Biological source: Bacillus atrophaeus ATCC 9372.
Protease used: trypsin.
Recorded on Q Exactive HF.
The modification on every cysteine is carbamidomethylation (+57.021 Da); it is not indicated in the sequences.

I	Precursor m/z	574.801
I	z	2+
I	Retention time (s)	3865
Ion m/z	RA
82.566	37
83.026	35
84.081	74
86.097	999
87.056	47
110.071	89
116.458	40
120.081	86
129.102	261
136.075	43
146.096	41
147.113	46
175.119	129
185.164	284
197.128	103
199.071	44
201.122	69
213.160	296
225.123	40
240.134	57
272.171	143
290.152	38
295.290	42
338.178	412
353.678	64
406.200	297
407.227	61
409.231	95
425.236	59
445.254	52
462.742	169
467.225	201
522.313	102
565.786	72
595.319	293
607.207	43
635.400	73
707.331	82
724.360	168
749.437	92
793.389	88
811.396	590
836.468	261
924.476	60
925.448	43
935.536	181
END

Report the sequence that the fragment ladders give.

The precursor m/z of 574.801 at charge 2+ translates to a neutral mass of 1147.587 Da.

y ladder from the C-terminus, baseline water + proton = 19.018:
y1 175.119: +156.101 = R
y2 338.178: +163.059 = Y
y3 467.225: +129.047 = E
y4 595.319: +128.094 = K
y5 724.360: +129.041 = E
y6 811.396: +87.036 = S
y7 924.476: +113.080 = L/I
From the last y ion to the whole peptide (MH+): 224.12 = an open gap

From the N-terminus, the b series, with one proton (1.007) as its origin:
b 225.123: +224.116 = an open gap
b 425.236: +200.113 = possibly L/I + S, or T + V (order not shown)

From these steps alone: [224.116]LSEKEYR. I and L are not distinguished.

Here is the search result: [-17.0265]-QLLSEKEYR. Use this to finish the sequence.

[-17.0265]-QL accounts for the 224.116 gap (calc. 224.116).
Peptide mass: 1147.587 Da (calculated).

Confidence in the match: very strong, 99%
Fragment matches:
175.119	y1
338.178	y2
467.225	y3
595.319	y4
724.360	y5
811.396	y6
406.200	y6++
924.476	y7
462.742	y7++
225.123	b2
425.236	b4
707.331	y5-NH3
353.678	y5-H2O++
793.389	y6-H2O
407.227	b4-H2O
197.128	a2
201.122	internal LS
84.081	imm K-NH3
86.097	imm L/I
136.075	imm Y
Likely also present: VLVSNILHPR, 2+, precursor 574.35. Ions: b2 213.160, y2 272.171, y3 409.231, y4 522.313, y5 635.400, y6 749.437, y7 836.468, y8 935.536